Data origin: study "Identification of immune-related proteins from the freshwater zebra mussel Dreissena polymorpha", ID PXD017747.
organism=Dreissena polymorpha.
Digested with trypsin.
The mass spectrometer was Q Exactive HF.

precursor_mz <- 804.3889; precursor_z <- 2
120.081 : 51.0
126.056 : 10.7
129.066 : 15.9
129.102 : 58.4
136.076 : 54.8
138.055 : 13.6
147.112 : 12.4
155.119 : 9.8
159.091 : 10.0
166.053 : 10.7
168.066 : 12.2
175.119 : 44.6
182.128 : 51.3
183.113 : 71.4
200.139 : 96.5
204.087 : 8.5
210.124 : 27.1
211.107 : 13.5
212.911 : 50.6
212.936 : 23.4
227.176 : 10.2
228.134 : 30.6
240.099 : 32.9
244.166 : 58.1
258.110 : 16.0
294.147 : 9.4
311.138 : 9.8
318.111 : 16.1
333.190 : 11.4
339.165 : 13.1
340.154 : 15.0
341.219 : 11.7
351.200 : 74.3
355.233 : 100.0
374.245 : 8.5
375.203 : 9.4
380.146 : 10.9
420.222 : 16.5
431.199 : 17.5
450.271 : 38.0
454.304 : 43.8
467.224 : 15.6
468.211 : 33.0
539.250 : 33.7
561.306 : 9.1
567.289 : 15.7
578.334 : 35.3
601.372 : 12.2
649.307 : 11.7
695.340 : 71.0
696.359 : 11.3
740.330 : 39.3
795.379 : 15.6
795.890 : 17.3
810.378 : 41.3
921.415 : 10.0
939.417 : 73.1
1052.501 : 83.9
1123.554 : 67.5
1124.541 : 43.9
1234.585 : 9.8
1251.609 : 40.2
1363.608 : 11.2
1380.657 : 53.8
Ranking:
* QVEQALEDQFSTGR | 99%
Modified residues: none
Formula: C67H106N20O26
Error: +2.8 ppm
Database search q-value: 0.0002
Observed mass: 1606.763 Da
Peak assignments: 120.081 = F immonium; 175.119 = y1; 200.139 = a2; 210.124 = b2-H2O; 211.107 = b2-NH3; 228.134 = b2; 240.099 = internal-EQ-H2O; 258.110 = internal-EQ; 333.190 = y3; 339.165 = b3-H2O; 340.154 = b3-NH3; 420.222 = y4; 467.224 = b4-H2O; 468.211 = b4-NH3; 539.250 = b5-NH3; 567.289 = y5; 695.340 = y6; 795.379 = prec-H2O(2+); 810.378 = y7; 921.415 = y8-H2O; 939.417 = y8; 1052.501 = y9; 1123.554 = y10; 1234.585 = y11-NH3; 1251.609 = y11; 1363.608 = y12-NH3; 1380.657 = y12